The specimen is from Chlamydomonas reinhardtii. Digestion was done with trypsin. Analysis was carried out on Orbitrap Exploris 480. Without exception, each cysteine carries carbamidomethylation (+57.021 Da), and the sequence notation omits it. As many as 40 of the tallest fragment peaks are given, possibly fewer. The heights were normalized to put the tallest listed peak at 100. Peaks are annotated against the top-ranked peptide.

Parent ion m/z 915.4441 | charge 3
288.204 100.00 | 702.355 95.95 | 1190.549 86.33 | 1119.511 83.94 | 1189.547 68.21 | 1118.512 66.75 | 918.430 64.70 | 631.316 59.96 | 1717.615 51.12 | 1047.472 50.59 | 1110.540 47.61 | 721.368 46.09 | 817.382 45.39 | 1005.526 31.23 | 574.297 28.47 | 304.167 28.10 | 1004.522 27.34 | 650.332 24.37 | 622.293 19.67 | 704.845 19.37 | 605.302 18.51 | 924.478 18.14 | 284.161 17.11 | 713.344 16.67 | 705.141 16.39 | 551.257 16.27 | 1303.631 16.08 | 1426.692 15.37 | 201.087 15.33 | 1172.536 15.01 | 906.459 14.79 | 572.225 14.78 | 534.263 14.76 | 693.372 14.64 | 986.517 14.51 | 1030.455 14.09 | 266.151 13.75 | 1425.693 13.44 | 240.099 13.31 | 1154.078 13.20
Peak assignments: y2 +LR (288.204), y5 +GND (574.297), y6 +G (631.316), y7 +A (702.355), y8 +D (817.382), y9 +T (918.430), y10 +E (1047.472), y11 +A (1118.512), y12 +A (1189.547), b3 +VGF (304.167), b7 (650.332), b8 +A (721.368), b11 +PSV (1004.522), y10-NH3 (1030.455), b11-H2O (986.517), a8 (693.372), int. AE (201.087), int. PSV-H2O (266.151), int. PSV (284.161), b11 isotope (1005.526), y11 isotope (1119.511), y12 isotope (1190.549)
Likeliest peptide: VGFFGAAAPSVYSTSIAAETDAGGNDLR
Probability correct: 90%
PTMs: none | Chemical formula: C120H182N32O42 | Precursor mass error: +0.6 ppm | Matched intensity: 74% | Protein match: EGF-like domain-containing protein (CHLRE_15g635950v5, A0A2K3CWF9) | Protein's organism: Chlamydomonas reinhardtii | Observed mass: 2743.310 Da | Residues whose order the peaks leave open: V1-F3, F4-A7, P9-V11, Y12-I16, G24-D26, L27-R28